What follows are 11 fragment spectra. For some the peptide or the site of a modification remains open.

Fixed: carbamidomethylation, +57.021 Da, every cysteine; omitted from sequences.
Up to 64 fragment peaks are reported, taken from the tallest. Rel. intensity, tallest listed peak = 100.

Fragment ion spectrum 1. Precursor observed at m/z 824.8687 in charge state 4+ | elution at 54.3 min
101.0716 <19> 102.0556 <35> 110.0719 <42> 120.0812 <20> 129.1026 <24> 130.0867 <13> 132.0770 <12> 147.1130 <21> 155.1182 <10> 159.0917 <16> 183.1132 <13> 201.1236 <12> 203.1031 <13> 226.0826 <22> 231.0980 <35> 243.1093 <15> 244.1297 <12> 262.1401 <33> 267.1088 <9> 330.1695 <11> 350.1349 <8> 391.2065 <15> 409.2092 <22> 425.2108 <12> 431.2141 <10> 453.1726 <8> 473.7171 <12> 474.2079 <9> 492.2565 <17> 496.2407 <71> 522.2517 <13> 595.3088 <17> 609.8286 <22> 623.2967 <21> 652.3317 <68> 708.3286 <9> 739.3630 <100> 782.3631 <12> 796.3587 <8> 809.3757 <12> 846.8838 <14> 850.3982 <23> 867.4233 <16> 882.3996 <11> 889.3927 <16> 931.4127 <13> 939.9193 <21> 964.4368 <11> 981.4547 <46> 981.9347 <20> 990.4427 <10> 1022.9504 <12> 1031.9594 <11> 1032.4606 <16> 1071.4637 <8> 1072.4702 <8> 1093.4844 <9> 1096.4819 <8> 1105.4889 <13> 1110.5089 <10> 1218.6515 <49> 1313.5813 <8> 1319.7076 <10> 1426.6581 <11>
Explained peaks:
147.1130,y1
262.1401,y2
409.2092,y3
496.2407,y4
595.3088,y5
652.3317,y6
739.3630,y7
867.4233,y8
1110.5089,y10
129.1026,y1-H2O
130.0867,y1-NH3
244.1297,y2-H2O
850.3982,y8-NH3
425.2108,y8-H2O^2
964.4368,y9-NH3
1093.4844,y10-NH3
183.1132,internal-TV-H2O
201.1236,internal-TV
203.1031,internal-TT
231.0980,internal-TE
243.1093,internal-NQ
267.1088,internal-HE
350.1349,internal-SFD
453.1726,internal-HEAD
101.0716,immonium Q
102.0556,immonium E
110.0719,immonium H
120.0812,immonium F
159.0917,immonium W
Likeliest peptide: [+42.0106]-MTVAHM[+15.9949]WFDNQIHEADTTENQSGVSFDK (weak, 55%); [+42.0106]-M[+15.9949]TVAHMWFDNQIHEADTTENQSGVSFDK (very weak, 35%)
These differ only in where the modification sits.

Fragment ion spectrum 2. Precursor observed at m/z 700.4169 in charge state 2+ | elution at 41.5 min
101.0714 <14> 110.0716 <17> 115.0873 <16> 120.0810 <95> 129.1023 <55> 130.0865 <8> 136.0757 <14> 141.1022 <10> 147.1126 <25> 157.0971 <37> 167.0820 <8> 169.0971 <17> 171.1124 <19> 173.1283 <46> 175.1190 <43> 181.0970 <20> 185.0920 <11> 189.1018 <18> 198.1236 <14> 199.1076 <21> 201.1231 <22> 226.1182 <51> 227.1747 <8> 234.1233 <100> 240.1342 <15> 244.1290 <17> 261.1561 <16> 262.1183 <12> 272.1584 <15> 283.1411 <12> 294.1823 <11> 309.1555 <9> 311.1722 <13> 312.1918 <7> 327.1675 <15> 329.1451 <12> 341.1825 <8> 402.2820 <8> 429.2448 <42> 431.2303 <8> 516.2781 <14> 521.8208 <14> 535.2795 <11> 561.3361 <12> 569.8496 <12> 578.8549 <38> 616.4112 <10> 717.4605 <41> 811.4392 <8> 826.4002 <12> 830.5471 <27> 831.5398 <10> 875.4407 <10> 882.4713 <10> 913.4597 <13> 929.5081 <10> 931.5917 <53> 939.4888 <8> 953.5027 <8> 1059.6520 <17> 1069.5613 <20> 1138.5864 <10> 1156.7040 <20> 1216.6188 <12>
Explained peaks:
175.1190,y1
402.2820,y3
616.4112,y5
717.4605,y6
830.5471,y7
931.5917,y8
1059.6520,y9
1156.7040,y10
578.8549,y10^2
157.0971,b1
244.1290,b2
341.1825,b3
521.8208,y9-NH3^2
569.8496,y10-H2O^2
226.1182,b2-H2O
129.1023,a1
309.1555,internal-PQT-H2O
327.1675,internal-PQT
101.0714,immonium Q
Likeliest peptide: [+43.0058]-LSPQTLTTIVKR (very strong, 99%)
Backbone bonds with an ion: 9 of 11

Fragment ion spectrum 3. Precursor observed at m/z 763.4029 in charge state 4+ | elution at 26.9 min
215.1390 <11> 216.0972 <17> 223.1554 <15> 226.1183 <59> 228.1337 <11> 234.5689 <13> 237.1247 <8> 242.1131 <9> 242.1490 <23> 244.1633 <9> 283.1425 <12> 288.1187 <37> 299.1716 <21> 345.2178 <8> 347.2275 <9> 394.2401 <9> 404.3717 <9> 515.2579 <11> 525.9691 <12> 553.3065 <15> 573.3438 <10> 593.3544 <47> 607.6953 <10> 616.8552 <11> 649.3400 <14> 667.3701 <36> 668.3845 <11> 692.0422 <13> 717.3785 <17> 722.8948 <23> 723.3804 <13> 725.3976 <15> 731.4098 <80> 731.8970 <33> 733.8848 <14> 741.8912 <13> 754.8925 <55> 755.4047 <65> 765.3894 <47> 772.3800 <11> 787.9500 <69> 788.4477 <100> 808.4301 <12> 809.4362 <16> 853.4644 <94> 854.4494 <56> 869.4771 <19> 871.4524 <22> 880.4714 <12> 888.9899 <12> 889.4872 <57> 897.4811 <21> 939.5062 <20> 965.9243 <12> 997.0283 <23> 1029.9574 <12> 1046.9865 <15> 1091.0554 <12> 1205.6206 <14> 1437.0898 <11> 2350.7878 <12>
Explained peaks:
573.3438,y4
394.2401,y6^2
616.8552,y10^2
667.3701,y11^2
731.4098,y12^2
787.9500,y13^2
853.4644,y14^2
888.9899,y15^2
939.5062,y16^2
288.1187,b3
772.3800,b7
871.4524,b8
722.8948,y12-NH3^2
880.4714,y15-NH3^2
788.4477,y13^2 isotope
Likeliest peptide: SAELNKEVSTNTAMIQTSKTEITELRR (strong, 90%)
Backbone bonds with an ion: 12 of 26

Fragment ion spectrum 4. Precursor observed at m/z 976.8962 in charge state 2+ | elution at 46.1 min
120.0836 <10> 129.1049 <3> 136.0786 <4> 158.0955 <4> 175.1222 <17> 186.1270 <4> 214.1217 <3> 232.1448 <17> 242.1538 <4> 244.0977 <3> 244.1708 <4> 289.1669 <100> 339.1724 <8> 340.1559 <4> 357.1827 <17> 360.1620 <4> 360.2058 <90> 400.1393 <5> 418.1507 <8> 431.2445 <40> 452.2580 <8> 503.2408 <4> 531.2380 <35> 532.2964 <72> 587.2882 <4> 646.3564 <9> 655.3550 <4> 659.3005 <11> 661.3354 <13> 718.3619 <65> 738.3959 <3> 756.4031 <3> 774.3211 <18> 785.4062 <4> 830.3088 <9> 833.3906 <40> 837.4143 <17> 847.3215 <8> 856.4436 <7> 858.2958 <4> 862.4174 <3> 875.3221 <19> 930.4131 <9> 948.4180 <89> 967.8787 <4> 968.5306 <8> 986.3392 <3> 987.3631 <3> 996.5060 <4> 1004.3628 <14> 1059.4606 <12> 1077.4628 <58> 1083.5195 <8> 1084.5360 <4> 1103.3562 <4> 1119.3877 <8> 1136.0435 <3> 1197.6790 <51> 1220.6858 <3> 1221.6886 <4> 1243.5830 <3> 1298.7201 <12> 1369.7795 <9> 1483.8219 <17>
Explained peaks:
175.1222,y1
232.1448,y2
289.1669,y3
360.2058,y4
431.2445,y5
532.2964,y6
661.3354,y7
718.3619,y8
833.3906,y9
948.4180,y10
1077.4628,y11
360.1620,b3
158.0955,y1-NH3
930.4131,y10-H2O
1059.4606,y11-H2O
242.1538,internal-LQ
244.0977,internal-QD
357.1827,internal-LQD
120.0836,immonium F
Likeliest peptide: [-17.0265]-QTFLQDCEDDGETAAGGR (very strong, 99%)
Backbone bonds with an ion: 12 of 17

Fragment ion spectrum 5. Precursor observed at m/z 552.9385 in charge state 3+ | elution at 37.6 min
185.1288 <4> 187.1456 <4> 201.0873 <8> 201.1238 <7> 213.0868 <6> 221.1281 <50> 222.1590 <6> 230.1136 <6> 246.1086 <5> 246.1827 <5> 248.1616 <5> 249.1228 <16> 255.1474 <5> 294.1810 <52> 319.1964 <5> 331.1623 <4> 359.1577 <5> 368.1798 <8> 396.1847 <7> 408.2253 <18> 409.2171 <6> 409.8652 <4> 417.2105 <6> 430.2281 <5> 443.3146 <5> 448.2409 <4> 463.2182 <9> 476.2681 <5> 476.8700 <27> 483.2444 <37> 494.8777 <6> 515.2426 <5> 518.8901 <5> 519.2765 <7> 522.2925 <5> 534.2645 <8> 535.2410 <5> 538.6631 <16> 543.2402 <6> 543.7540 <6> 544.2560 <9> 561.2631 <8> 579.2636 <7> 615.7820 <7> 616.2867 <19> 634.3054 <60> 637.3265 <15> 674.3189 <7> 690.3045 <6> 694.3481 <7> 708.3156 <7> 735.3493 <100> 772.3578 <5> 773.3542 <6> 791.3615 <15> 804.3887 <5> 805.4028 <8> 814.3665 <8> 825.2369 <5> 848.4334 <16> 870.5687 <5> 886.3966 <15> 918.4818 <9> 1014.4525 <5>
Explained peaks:
319.1964,y3
448.2409,y4
519.2765,y5
634.3054,y6
735.3493,y7
368.1798,y7^2
848.4334,y8
249.1228,b2
708.3156,b6
201.1238,y2-NH3
430.2281,y4-H2O
616.2867,y6-H2O
561.2631,b5-H2O
690.3045,b6-H2O
791.3615,b7-H2O
221.1281,a2
201.0873,internal-AE
230.1136,internal-TQ
331.1623,internal-TTQ
359.1577,internal-TQE
Likeliest peptide: TFTTQETITN[+0.9840]AETAK (very strong, 99%)
Backbone bonds with an ion: 8 of 14

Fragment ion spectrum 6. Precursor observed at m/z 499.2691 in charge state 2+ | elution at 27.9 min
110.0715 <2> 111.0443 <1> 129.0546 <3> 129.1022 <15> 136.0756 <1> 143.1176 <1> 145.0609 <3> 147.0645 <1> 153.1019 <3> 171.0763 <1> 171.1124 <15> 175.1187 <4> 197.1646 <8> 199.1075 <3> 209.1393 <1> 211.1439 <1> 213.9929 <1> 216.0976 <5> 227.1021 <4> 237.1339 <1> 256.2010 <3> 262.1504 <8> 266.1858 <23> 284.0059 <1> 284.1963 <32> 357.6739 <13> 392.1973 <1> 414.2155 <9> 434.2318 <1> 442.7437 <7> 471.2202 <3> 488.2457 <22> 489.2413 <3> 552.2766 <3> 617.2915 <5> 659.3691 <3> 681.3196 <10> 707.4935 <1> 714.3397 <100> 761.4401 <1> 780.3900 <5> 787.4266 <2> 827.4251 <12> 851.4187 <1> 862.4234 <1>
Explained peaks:
175.1187,y1
262.1504,y2
488.2457,y4
617.2915,y5
714.3397,y6
357.6739,y6^2
827.4251,y7
414.2155,y7^2
171.1124,b1
284.1963,b2
471.2202,y4-NH3
266.1858,b2-H2O
143.1176,a1
256.2010,a2
199.1075,internal-PE-CO
211.1439,internal-LP
227.1021,internal-PE
Likeliest peptide: [+42.0106]-KLPEPESR (very strong, 99%)
Backbone bonds with an ion: 6 of 7

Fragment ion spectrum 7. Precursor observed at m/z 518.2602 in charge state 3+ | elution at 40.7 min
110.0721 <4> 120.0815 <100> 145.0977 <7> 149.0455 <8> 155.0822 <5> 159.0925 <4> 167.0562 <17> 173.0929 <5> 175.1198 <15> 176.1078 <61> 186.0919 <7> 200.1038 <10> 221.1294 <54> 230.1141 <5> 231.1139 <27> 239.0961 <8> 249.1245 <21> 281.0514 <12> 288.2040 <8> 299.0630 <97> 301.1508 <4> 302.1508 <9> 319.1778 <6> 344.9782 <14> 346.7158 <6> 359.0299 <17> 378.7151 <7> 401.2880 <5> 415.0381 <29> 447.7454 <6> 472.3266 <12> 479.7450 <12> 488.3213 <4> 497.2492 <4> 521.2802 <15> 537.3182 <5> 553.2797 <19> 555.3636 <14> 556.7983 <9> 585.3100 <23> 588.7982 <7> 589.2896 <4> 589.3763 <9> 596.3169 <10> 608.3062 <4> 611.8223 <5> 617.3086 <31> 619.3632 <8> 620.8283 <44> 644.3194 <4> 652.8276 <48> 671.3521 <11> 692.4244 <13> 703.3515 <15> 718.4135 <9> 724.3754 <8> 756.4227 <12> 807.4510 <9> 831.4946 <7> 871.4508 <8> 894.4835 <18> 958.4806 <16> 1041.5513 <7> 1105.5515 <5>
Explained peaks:
175.1198,y1
288.2040,y2
401.2880,y3
472.3266,y4
619.3632,y5
756.4227,y6
378.7151,y6^2
871.4508,y7
958.4806,y8
479.7450,y8^2
1105.5515,y9
553.2797,y9^2
588.7982,y10^2
617.3086,y11^2
652.8276,y12^2
703.3515,y13^2
249.1245,b2
555.3636,y5-CH4SO
692.4244,y6-CH4SO
346.7158,y6-CH4SO^2
807.4510,y7-CH4SO
894.4835,y8-CH4SO
447.7454,y8-CH4SO^2
1041.5513,y9-CH4SO
521.2802,y9-CH4SO^2
556.7983,y10-CH4SO^2
585.3100,y11-CH4SO^2
608.3062,y11-H2O^2
620.8283,y12-CH4SO^2
644.3194,y12-NH3^2
671.3521,y13-CH4SO^2
231.1139,b2-H2O
302.1508,b3-H2O
221.1294,a2
145.0977,internal-TA-CO
155.0822,internal-TA-H2O
173.0929,internal-TA
200.1038,internal-AGA
230.1141,internal-TAG
301.1508,internal-TAGA
110.0721,immonium H
120.0815,immonium F
Likeliest peptide: FTAGAFSDHM[+15.9949]ALLR (very strong, 99%)
Backbone bonds with an ion: 13 of 13

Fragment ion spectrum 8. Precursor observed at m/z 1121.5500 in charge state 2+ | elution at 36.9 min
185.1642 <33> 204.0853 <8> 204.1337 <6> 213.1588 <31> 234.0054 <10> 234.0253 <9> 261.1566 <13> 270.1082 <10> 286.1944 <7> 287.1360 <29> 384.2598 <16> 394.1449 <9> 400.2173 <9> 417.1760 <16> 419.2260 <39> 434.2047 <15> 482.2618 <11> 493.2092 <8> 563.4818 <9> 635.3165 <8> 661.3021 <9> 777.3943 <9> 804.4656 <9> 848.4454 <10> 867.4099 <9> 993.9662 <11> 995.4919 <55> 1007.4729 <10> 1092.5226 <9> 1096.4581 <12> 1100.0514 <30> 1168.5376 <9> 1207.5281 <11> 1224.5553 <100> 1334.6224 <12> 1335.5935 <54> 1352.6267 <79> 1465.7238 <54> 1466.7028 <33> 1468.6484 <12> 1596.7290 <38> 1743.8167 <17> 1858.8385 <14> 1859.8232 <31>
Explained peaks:
204.1337,y2
261.1566,y3
419.2260,y5
995.4919,y10
1224.5553,y13
1352.6267,y14
1465.7238,y15
1596.7290,y16
1743.8167,y17
1858.8385,y18
993.9662,y19^2
384.2598,b3
777.3943,b6
1092.5226,y11-H2O
1207.5281,y13-NH3
1334.6224,y14-H2O
1335.5935,y14-NH3
482.2618,b4-NH3
394.1449,internal-DFM
Likeliest peptide: [+43.0058]-VIKDFMIQGGDFTRGDGTGGK (very strong, 99%)
Backbone bonds with an ion: 11 of 20

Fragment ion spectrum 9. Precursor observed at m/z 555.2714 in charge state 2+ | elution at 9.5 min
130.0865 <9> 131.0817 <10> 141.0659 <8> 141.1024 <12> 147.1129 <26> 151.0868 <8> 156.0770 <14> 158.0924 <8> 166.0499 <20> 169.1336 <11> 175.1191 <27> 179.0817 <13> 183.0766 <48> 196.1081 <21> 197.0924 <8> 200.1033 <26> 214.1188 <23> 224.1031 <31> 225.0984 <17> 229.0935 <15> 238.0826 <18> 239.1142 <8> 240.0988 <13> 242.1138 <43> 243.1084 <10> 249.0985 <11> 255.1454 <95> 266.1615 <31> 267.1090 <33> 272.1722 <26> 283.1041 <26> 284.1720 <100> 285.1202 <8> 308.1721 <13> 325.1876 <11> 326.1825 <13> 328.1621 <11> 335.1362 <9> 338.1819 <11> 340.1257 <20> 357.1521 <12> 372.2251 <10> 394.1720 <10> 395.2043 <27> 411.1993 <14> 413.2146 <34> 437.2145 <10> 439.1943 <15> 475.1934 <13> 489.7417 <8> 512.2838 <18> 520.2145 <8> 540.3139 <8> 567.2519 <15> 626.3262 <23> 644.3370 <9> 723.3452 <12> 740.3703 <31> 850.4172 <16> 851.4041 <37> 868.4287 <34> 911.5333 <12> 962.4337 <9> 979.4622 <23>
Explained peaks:
147.1129,y1
284.1720,y2
413.2146,y3
512.2838,y4
626.3262,y5
740.3703,y6
868.4287,y7
242.1138,b2
130.0865,y1-NH3
266.1615,y2-H2O
395.2043,y3-H2O
723.3452,y6-NH3
850.4172,y7-H2O
851.4041,y7-NH3
979.4622,y8-NH3
489.7417,y8-H2O^2
224.1031,b2-H2O
214.1188,a2
328.1621,internal-NNV
357.1521,internal-QNN
Likeliest peptide: [+42.0106]-AQQNNVEHK (very strong, 99%)
Backbone bonds with an ion: 7 of 8

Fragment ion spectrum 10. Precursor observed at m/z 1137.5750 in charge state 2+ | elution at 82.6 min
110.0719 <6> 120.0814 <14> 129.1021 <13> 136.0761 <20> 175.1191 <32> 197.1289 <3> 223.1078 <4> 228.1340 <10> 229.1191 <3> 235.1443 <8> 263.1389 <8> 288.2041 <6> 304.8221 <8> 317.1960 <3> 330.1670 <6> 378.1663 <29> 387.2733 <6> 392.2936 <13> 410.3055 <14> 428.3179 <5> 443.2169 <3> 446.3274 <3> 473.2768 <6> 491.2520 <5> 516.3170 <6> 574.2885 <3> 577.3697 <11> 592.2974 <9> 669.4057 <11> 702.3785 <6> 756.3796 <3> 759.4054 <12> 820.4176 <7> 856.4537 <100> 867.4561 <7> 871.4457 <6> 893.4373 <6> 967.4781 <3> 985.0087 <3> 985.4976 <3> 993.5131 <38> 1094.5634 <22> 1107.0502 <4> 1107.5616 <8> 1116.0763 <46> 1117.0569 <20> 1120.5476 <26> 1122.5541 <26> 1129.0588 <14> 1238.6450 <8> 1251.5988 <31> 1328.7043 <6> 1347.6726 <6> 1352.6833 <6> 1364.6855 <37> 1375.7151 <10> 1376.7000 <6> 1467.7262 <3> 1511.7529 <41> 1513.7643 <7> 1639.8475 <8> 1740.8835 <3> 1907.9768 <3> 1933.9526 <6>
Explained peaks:
175.1191,y1
288.2041,y2
387.2733,y3
516.3170,y4
702.3785,y6
759.4054,y7
856.4537,y8
993.5131,y9
1122.5541,y10
1251.5988,y11
1364.6855,y12
1511.7529,y13
756.3796,y13^2
263.1389,b2
378.1663,b3
491.2520,b4
592.2974,b5
574.2885,b5-H2O
893.4373,b7-NH3
235.1443,a2
1129.0588,prec-NH3^2
229.1191,internal-DL
330.1670,internal-DLT
110.0719,immonium H
120.0814,immonium F
136.0761,immonium Y
Likeliest peptide: VYDLTK[+43.0058]FLEEHPGGEEVLR (weak, 60%); [+43.0058]-VYDLTKFLEEHPGGEEVLR (very weak, 35%)
These differ only in where the modification sits.

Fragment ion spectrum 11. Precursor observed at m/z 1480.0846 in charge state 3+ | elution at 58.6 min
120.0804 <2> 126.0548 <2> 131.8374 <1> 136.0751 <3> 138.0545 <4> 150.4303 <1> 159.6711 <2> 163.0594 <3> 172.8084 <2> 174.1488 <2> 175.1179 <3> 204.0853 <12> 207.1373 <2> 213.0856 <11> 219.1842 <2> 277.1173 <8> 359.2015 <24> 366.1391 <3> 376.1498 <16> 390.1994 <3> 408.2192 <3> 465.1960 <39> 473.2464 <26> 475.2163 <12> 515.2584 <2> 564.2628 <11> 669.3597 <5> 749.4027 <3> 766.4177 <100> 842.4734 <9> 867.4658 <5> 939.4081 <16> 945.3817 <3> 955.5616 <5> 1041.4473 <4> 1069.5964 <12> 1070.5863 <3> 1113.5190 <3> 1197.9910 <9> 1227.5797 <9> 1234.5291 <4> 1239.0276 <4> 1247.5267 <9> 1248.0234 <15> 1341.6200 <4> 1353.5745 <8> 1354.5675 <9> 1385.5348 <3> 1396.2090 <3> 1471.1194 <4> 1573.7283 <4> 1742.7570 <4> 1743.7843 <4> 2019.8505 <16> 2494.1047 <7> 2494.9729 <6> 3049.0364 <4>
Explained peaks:
175.1179,y1
359.2015,y3
473.2464,y4
669.3597,y6
766.4177,y7
867.4658,y8
1113.5190,y10
1227.5797,y11
515.2584,b4
842.4734,b7
955.5616,b8
1069.5964,b9
1396.2090,y26-NH3^2
213.0856,internal-PD
277.1173,internal-FE
390.1994,internal-FEI
408.2192,internal-PPVN
120.0804,immonium F
136.0751,immonium Y
Likeliest peptide: THLYTLILNPDNSFEILVDQSVVNSGNLLNDMTPPVNPSR selected as M+1 (moderate, 80%)

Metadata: The material is from Homo sapiens. Proteins were cut into peptides with trypsin. The spectra were recorded with HCD fragmentation.